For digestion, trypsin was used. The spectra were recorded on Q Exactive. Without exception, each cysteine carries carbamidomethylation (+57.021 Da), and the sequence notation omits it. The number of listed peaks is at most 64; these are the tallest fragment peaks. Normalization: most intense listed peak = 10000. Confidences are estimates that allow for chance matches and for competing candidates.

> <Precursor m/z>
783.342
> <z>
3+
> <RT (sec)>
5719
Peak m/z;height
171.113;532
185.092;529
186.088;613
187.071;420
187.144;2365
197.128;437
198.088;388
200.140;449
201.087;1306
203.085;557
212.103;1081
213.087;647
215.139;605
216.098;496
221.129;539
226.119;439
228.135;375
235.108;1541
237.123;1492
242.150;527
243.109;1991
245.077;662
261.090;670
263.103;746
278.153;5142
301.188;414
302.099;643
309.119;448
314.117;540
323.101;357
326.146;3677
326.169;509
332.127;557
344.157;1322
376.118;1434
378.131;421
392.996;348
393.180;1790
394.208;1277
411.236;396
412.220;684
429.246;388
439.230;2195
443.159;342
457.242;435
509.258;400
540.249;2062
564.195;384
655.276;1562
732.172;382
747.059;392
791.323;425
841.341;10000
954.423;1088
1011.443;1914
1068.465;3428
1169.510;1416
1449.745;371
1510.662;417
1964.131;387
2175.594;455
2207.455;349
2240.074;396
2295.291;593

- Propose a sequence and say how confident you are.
    GGQTIEAMEDFTGGLGEDFDMK	0.99

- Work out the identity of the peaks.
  {"y(2) +MK": 278.153, "y(3) +D": 393.180, "y(4) +F": 540.249, "y(5) +D": 655.276, "y(7) +GE": 841.341, "y(8) +L": 954.423, "y(9) +G": 1011.443, "y(10) +G": 1068.465, "y(11) +T": 1169.510, "b(3) +GGQ": 243.109, "b(4) +T": 344.157, "b(5) +I": 457.242, "b(4)-H2O": 326.146, "b(5)-H2O": 439.230, "a(5)": 429.246, "int GL": 171.113, "int GQ": 186.088, "int GE": 187.071, "int TI-CO": 187.144, "int TI-H2O": 197.128, "int TGG-H2O": 198.088, "int EA": 201.087, "int AM": 203.085, "int TI": 215.139, "int TGG": 216.098, "int GGL": 228.135, "int DF-CO": 235.108, "int ED": 245.077, "int ME": 261.090, "int DF": 263.103, "int GED": 302.099, "int EAM-H2O": 314.117, "int EAM": 332.127, "int MED": 376.118, "int DFD": 378.131}

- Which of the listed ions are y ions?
  y2, y3, y4, y5, y7, y8, y9, y10 and y11.

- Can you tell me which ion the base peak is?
  The ion y(7) accounts for m/z 841.341: the last 7 residues (GEDFDMK), charge 1+.

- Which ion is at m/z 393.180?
  m/z 393.180 corresponds to y(3), i.e. the last 3 residues (DMK), charge 1+.

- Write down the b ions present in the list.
  b3, b4 and b5.